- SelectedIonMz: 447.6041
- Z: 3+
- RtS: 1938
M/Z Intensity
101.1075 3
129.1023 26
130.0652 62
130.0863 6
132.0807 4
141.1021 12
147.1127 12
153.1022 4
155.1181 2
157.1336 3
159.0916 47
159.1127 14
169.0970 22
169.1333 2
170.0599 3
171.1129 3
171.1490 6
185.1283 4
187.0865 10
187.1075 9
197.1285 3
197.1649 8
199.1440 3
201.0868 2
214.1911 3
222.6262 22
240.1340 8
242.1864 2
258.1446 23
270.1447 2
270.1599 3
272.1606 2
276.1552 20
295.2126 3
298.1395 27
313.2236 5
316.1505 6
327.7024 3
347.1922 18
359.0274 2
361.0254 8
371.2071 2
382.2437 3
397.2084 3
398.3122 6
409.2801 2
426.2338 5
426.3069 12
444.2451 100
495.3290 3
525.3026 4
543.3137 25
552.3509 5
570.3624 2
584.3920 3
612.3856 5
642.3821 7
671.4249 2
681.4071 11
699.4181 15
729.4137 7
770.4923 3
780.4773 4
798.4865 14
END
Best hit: KLALWSVVPAEK
Certainty: 0.99
Modifications: none
Calculated monoisotopic mass: 1339.7864 Da
Explained intensity: 79%
Source protein: Membrane-associated protease 1 (RIL182_02785, C7GEE9)
Residues: 64-75
Fragment assignments:
101.11 a1
129.10 y1-H2O
130.09 y1-NH3
141.10 internal PA-CO
147.11 y1
157.13 internal LA-CO
159.09 W immonium
159.11 internal SV-CO
169.10 internal PA
169.13 internal VP-CO
171.15 internal VV-CO
185.13 internal LA
187.11 internal SV
197.13 internal VP
199.14 internal VV
201.09 internal AE
214.19 a2
222.63 y4++
242.19 b2
258.14 y2-H2O
272.16 y5++
276.16 y2
295.21 b3-H2O
298.14 internal PAE
313.22 b3
347.19 y3
371.21 internal ALW
397.21 internal VPAE
398.31 a4
409.28 b4-NH3
426.23 y4-H2O
426.31 b4
444.25 y4
525.30 y5-H2O
543.31 y5
584.39 a5
612.39 b5
642.38 y6
671.42 a6
681.41 b6-H2O
699.42 b6
729.41 y7
770.49 a7
780.48 b7-H2O
798.49 b7

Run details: The sample under study is from Roseburia intestinalis L1-82. Recorded for this sample: strain: L1-82; genome: PRJNA30005; medium: YCFA with 0.5% acetylated galactoglucomannan; time: mid-exponential phase. Peptides were produced with trypsin as the protease. MS2 spectra: HCD, acquired on Q Exactive.